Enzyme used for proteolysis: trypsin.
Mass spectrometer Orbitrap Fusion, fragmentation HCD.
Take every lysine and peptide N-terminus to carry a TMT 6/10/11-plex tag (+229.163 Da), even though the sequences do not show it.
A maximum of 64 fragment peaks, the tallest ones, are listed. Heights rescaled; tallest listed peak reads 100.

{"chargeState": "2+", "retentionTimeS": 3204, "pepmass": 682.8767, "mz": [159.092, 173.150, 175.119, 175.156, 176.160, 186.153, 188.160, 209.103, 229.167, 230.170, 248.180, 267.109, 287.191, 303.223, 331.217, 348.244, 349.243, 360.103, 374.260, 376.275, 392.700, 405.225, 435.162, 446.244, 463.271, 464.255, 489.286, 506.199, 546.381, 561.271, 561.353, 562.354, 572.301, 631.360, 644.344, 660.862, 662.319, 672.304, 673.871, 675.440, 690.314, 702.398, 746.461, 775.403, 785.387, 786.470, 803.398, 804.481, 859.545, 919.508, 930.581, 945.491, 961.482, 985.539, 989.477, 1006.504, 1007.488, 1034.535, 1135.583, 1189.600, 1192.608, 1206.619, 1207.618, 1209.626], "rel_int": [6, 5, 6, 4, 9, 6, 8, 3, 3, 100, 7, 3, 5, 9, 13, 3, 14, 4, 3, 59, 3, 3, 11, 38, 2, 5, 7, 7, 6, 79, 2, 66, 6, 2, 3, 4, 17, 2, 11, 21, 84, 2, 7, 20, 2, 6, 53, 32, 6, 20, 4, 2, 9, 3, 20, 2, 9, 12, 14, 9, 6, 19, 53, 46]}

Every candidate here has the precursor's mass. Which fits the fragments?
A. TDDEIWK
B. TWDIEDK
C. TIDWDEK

Answer: A, TDDEIWK. Number of matched b and y ions: 12 for A, 4 for B and 4 for C.

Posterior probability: 99%
Fragment ions: imm(W) (159.092) | intact tag (230.170) | a1 (303.223) | b1 (331.217) | internal-DDE (360.103) | y1 (376.275) | b2 (446.244) | b3 (561.271) | y2 (562.354) | a4 (662.319) | b4-H2O (672.304) | precursor-H2O++ (673.871) | y3 (675.440) | b4 (690.314) | a5 (775.403) | b5-H2O (785.387) | y4-H2O (786.470) | b5 (803.398) | y4 (804.481) | y5 (919.508) | a6 (961.482) | b6 (989.477) | y6 (1034.535)